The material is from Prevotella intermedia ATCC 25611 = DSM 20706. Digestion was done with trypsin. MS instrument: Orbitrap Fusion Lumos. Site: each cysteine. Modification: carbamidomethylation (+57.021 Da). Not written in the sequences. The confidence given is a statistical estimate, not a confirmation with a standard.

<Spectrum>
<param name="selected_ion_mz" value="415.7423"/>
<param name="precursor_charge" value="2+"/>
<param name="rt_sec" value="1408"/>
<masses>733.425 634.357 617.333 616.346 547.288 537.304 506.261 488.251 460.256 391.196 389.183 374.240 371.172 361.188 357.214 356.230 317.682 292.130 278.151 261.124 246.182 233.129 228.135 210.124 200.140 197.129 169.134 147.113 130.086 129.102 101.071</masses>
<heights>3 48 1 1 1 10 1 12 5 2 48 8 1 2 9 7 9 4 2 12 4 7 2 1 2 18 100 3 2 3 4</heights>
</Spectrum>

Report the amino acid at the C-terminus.
K = lysine.

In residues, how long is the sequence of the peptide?
Residues: 7.

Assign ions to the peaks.
y1	147.113
y2	246.182
y3	374.240
y4	537.304
y5	634.357
y5^2+	317.682
y6	733.425
b2	197.129
y1-H2O	129.102
y1-NH3	130.086
y3-H2O	356.230
y3-NH3	357.214
y5-NH3	617.333
a2	169.134
internal QV-CO	200.140
internal QV	228.135
internal PY-CO	233.129
internal PY	261.124
internal YQ	292.130
internal PYQ	389.183
internal YQV	391.196
internal VPYQ	488.251
immonium Q	101.071

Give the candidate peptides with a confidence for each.
PVPYQVK
Match confidence: almost certain

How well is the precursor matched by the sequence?
Calculated m/z: 415.7422; error: +0.3 ppm.